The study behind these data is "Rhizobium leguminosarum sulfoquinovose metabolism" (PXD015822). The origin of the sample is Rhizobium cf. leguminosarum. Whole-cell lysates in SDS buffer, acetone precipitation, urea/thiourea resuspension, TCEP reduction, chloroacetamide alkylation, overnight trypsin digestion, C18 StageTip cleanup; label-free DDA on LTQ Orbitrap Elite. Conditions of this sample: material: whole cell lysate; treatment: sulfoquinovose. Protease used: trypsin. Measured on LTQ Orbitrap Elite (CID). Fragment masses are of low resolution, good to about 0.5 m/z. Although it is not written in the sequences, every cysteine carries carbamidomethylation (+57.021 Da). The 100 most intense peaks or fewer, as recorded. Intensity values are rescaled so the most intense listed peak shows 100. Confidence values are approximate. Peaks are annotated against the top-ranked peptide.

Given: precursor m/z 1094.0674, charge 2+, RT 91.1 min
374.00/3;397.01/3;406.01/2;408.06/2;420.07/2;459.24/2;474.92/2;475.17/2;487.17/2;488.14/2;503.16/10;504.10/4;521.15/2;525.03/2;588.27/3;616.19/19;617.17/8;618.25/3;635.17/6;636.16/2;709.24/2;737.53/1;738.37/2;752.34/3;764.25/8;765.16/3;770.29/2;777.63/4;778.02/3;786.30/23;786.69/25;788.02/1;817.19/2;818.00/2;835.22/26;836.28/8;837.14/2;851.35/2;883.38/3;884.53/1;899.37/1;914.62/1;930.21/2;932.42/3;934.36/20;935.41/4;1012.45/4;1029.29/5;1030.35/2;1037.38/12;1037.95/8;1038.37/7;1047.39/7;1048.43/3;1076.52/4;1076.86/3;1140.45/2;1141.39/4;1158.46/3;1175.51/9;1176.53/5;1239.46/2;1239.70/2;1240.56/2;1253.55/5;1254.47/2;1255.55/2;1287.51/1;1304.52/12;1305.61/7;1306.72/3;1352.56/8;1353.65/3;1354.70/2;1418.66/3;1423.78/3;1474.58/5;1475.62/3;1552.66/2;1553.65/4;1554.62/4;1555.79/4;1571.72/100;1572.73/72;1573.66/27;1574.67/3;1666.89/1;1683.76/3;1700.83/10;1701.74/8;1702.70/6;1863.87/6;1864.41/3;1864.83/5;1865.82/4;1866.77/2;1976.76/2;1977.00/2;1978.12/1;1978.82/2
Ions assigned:
1571.72	y15
1572.73	y15 M+1
835.22	y8
786.69	y15++
934.36	y9
616.19	b5
1037.38	y19++
1304.52	y12
1700.83	y16
503.16	y5-H2O
1175.51	y11
764.25	y7
1701.74	y16 M+1
1352.56	b12
836.28	y8 M+1
1305.61	y12 M+1
1047.39	y10
635.17	y6
1863.87	y17
1176.53	y11 M+1
1253.55	b11
1474.58	y14
1554.62	y15-NH3
1555.79	y15-NH3 M+1
1012.45	b9
1553.65	y15-H2O
935.41	y9 M+1
1475.62	y14 M+1
1353.65	b12 M+1
1423.78	b13
1048.43	y10 M+1
765.16	y7 M+1
932.42	y17++
883.38	b8
1158.46	y11-NH3
752.34	b7-H2O
1683.76	y16-NH3
1977.00	y18
459.24	a4
1552.66	b14
521.15	y5
636.16	y6 M+1
1140.45	b10
420.07	y4
487.17	b4
1254.47	b11 M+1
770.29	b7
1978.12	y18 M+1
884.53	b8 M+1
Possible sequences:
#1 IPIYEPGLEQLVAENTSTGR | 0.99
PTMs: none
Elemental formula: C96H155N25O33
Calculated mass: 2186.1219 Da
Error: -0.8 ppm
Share of listed intensity explained: 71%
Measured neutral mass: 2186.120 Da